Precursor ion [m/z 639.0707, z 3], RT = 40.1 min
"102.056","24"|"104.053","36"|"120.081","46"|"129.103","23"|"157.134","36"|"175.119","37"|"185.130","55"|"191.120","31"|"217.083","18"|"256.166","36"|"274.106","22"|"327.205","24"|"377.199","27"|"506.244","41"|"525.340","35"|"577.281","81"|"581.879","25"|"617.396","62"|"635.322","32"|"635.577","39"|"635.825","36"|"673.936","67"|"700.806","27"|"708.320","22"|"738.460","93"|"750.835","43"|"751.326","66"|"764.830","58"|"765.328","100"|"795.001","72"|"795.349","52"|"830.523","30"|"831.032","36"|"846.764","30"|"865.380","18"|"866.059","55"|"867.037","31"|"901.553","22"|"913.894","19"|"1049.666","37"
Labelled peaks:
mz,ion
175.12,y1 +R
1049.67,y9
525.34,y9(2+)
581.88,y10(2+) +L
617.40,y11(2+) +A
673.94,y12(2+) +L
738.46,y13(2+) +E
795.00,y14(2+) +L
830.52,y15(2+) +A
901.55,y17(2+) +AA
185.13,b2 +IA
256.17,b3 +A
327.21,b4 +A
157.13,a2
102.06,imm E
831.03,y15(2+) iso1
Call: IAAALELALPVVVINRPR
Estimated confidence: 99%
Other candidates: none
PTMs: none; Elemental formula: C88H155N25O22; Error: +6.5 ppm; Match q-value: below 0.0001; Measured neutral mass: 1914.190 Da

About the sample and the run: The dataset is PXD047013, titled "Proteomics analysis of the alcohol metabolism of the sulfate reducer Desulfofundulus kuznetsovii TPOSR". Source organism: Desulfofundulus sp. TPOSR. Experimental condition: strain: TPOSR (DSM 110707); genome: GCF_011393055.1; material: cells; treatment: lactate (20 mM) as electron donor; time: mid-exponential phase. Digestion was done with trypsin. Instrument: Orbitrap Exploris 480, HCD.